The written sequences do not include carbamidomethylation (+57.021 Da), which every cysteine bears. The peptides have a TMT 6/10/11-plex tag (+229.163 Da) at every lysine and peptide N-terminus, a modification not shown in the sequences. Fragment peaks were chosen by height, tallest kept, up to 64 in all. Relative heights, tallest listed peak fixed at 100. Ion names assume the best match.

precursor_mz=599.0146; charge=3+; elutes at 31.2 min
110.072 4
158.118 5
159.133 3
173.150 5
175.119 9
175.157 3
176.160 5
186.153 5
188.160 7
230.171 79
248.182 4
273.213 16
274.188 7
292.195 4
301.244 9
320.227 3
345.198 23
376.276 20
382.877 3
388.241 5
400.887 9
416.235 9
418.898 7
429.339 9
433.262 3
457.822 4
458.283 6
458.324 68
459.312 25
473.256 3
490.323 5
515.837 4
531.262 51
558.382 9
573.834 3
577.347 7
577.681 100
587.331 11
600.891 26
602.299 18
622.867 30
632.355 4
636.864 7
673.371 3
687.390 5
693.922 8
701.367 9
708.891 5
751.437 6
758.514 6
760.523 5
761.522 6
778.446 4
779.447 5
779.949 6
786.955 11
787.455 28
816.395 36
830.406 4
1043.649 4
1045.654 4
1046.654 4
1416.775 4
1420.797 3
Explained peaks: 230.171: tag ion, 345.198: b1, 376.276: y1, 388.241: a2, 416.235: b2, 458.324: y4-CH4SO++, 459.312: y2-CH4SO, 490.323: y4++, 531.262: b3, 558.382: y3-CH4SO, 577.681: precursor-CH4SO+++, 587.331: b7++, 602.299: b4, 636.864: b8++, 673.371: a5, 701.367: b5, 816.395: b6
Shortlist:
- DADAVDKVM[+15.9949]K: secure, 99%
Modified residues: oxidation on M9
Elemental formula: C69[13C]12H138N15[15N]3O24S
Calculated monoisotopic mass: 1794.0166 Da
Error: +3.0 ppm
Backbone bonds with an ion: 9 of 9
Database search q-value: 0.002
From protein: Protein S100-A1 (S100a1, P56565)
Residues: 51-60
Taxon: Mus musculus
Measured neutral mass: 1794.022 Da
Order not shown by the fragments: none

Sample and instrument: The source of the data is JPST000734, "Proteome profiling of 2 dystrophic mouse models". The sample was prepared from Mus musculus. Experimental condition: strain: C57BL/6 background; material: tibialis anterior muscle; health: mixed: healthy and Duchenne muscular dystrophy models; time: 16 weeks of age; multiplexed genotypes: wild type, mdx, mdx52 (3 mice each); fraction: IEF fraction 41. The digest was prepared with trypsin. Instrument: Q Exactive, HCD.